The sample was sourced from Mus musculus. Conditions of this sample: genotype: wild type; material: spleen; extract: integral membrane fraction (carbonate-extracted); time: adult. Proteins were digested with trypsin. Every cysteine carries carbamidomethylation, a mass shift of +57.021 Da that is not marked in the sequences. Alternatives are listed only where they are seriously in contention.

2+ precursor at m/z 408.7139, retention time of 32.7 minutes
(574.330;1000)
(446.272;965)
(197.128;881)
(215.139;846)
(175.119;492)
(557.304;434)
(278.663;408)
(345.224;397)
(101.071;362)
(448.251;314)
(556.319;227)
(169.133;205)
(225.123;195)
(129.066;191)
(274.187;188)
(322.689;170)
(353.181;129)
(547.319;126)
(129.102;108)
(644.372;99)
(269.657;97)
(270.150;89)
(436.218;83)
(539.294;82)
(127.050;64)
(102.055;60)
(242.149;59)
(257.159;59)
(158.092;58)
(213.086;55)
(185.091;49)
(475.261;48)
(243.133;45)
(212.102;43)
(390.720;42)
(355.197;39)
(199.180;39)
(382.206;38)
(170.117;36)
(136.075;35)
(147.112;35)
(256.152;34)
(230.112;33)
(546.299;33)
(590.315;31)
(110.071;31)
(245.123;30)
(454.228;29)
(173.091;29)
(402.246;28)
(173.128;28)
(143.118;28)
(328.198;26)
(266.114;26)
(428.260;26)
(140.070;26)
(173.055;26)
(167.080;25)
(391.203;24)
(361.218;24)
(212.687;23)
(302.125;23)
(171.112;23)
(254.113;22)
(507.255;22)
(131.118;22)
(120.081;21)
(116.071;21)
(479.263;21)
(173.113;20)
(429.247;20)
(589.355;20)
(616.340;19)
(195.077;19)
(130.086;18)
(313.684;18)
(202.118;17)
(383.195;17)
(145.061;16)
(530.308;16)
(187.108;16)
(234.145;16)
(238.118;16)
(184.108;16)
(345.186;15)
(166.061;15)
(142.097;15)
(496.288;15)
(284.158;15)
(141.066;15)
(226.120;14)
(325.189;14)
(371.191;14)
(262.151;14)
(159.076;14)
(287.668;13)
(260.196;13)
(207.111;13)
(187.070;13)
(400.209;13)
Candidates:
#1 GDPVSVSR - 0.90
Precursor error: -0.6 ppm
Explained intensity: 14%
Backbone bonds with an ion: 6 of 7
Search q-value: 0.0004
Neutral mass: 815.413 Da
Matched peaks:
| m/z | ion |
|---|---|
| 145.061 | a2+ |
| 158.092 | y1-NH3+ |
| 173.055 | b2+ |
| 175.119 | y1+ |
| 245.123 | y2-NH3+ |
| 262.151 | y2+ |
| 313.684 | y6-H2O++ |
| 322.689 | y6++ |
| 361.218 | y3+ |
| 448.251 | y4+ |
| 547.319 | y5+ |
| 644.372 | y6+ |